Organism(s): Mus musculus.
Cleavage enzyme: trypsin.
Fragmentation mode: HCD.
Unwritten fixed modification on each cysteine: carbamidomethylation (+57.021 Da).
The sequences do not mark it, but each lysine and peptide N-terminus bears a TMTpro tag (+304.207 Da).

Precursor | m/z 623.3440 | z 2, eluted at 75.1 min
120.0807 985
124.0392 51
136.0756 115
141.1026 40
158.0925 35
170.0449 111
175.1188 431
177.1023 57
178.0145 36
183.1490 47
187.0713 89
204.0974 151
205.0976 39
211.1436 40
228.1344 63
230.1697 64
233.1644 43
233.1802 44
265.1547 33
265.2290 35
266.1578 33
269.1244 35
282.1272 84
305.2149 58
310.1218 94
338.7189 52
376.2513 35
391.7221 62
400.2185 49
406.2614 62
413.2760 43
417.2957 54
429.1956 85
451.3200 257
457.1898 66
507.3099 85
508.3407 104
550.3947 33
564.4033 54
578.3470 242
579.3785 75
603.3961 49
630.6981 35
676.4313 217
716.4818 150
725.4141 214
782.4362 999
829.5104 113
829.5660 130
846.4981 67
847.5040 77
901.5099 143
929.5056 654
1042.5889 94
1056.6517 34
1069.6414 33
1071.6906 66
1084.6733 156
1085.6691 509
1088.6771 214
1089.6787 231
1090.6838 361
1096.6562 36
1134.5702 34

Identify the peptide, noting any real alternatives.
TTAFGFLNA (confidence 99%)

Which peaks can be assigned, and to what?
120.0807 imm F; 177.1023 FG-28 internal; 187.0713 y2-17; 204.0974 y2; 205.0976 FG internal; 228.1344 LN internal; 305.2149 whole tag; 406.2614 b1; 507.3099 b2; 578.3470 b3; 725.4141 b4; 782.4362 b5; 901.5099 a6; 929.5056 b6; 1042.5889 b7

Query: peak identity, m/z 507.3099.
Peak at m/z 507.3099, assigned b2: the first 2 residues (TT), charge 1+.

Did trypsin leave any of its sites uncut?
The peptide contains none.

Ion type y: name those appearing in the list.
y2.

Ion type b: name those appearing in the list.
b1, b2, b3, b4, b5, b6 and b7.